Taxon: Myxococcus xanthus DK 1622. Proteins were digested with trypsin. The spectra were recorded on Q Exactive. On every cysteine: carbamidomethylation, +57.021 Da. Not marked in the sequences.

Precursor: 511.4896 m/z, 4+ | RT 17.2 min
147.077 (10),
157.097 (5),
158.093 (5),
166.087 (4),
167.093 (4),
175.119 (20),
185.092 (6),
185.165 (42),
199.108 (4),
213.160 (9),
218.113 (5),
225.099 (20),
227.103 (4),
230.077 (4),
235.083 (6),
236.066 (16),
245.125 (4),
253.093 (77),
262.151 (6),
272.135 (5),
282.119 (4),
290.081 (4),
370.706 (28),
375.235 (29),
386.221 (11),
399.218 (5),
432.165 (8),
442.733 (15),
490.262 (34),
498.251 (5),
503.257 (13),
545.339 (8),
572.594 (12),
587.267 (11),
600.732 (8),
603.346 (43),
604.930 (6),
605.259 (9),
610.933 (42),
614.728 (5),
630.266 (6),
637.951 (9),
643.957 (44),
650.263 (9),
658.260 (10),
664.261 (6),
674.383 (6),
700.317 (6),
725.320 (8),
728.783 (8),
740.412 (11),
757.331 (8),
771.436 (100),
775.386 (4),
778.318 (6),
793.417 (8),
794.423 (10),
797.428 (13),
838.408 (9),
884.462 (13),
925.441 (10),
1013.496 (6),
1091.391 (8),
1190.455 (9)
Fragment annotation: y1 +R 175.119, y2 +S 262.151, y3 +L 375.235, y4 +D 490.262, y5 +L 603.346, y6 +H 740.412, y6^2+ 370.706, y7 +G 797.428, y7^2+ 399.218, y8 +S 884.462, y8^2+ 442.733, y9 +E 1013.496, y10^2+ +C 587.267, y12^2+ +PE 700.317, y14^3+ +RC 572.594, y15^3+ +D 610.933, y16^3+ +V 643.957, b2 +IV 213.160, y1-NH3 158.093, y2-NH3 245.125, y9-H2O^2+ 498.251, a2 185.165, int(PE-CO) 199.108, int(PE) 227.103, int(DR) 272.135, int(SGH) 282.119, int(EC) 290.081, int(DRC) 432.165
Shortlist:
1) IVDRCPECESGHLDLSR - 0.99
Modifications: only the fixed ones; Elemental formula: C82H135N27O30S2; Theoretical neutral mass: 2041.9310 Da; Matched intensity: 49%; Source protein: Lipoprotein (MXAN_3573, Q1D6G0); Measured neutral mass: 2041.929 Da; Residues whose order the peaks leave open: R4-C5, P6-E7